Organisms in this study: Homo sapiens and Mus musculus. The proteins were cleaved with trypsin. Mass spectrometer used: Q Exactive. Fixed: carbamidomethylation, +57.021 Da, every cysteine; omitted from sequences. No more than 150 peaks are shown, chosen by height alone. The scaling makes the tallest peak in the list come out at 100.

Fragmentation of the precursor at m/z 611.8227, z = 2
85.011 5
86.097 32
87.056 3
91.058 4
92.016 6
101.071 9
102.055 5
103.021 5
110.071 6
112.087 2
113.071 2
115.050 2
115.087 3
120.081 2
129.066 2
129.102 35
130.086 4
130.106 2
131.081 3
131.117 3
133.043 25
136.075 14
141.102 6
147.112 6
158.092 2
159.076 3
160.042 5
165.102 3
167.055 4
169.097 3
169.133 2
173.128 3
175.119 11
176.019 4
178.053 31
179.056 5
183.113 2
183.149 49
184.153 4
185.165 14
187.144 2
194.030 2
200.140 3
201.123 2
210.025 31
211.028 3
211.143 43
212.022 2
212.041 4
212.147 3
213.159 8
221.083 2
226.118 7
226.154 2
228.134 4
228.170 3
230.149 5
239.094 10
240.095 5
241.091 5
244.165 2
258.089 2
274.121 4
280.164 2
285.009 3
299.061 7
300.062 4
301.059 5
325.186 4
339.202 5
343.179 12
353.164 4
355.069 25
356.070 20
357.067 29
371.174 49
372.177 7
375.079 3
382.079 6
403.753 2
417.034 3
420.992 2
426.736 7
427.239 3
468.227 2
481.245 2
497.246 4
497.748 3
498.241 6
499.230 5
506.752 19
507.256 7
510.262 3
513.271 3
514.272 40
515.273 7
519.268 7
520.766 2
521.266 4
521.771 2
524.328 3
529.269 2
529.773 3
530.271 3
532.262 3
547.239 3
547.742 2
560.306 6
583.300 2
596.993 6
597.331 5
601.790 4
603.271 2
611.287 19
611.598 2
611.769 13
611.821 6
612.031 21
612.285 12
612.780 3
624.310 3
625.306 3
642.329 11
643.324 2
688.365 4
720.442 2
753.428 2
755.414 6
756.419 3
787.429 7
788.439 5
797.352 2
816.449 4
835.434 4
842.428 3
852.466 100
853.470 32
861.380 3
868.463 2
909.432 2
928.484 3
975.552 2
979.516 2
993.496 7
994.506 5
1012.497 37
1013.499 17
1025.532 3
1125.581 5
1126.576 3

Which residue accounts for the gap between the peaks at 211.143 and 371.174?
Difference 160.031, in line with cysteine (C) with carbamidomethylation (residue mass 160.031).

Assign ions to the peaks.
* 86.097 = Imm-L/I
* 87.056 = Imm-N
* 101.071 = Imm-Q
* 112.087 = Imm-R-17
* 133.043 = Imm-C(cam)
* 158.092 = y(1)-17
* 175.119 = y(1)
* 183.149 = a(2)
* 184.153 = a(2) isotope
* 211.143 = b(2)
* 212.147 = b(2) isotope
* 226.118 = int(QP)
* 258.089 = int(CP)
* 274.121 = int(LC)
* 339.202 = int(PLQ)
* 343.179 = a(3)
* 353.164 = b(3)-18
* 371.174 = b(3)
* 372.177 = b(3) isotope
* 426.736 = y(7)(2+)
* 427.239 = y(7)(2+) isotope
* 468.227 = b(4)
* 497.246 = y(4)-17
* 498.241 = y(8)-17(2+)
* 499.230 = int(CPLQ)
* 506.752 = y(8)(2+)
* 507.256 = y(8)(2+) isotope
* 514.272 = y(4)
* 515.273 = y(4) isotope
* 611.821 = prec(2+)
* 642.329 = y(5)
* 755.414 = y(6)
* 756.419 = y(6) isotope
* 835.434 = y(7)-17
* 852.466 = y(7)
* 853.470 = y(7) isotope
* 1012.497 = y(8)
* 1013.499 = y(8) isotope
* 1125.581 = y(9)
* 1126.576 = y(9) isotope

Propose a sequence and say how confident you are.
PLCPLQPQNR
Conf.: very high
Not ruled out: none

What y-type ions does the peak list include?
y1, y4, y5, y6, y7, y8 and y9.

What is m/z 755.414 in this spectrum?
The m/z 755.414 peak is y(6), meaning the last 6 residues (LQPQNR), charge 1+.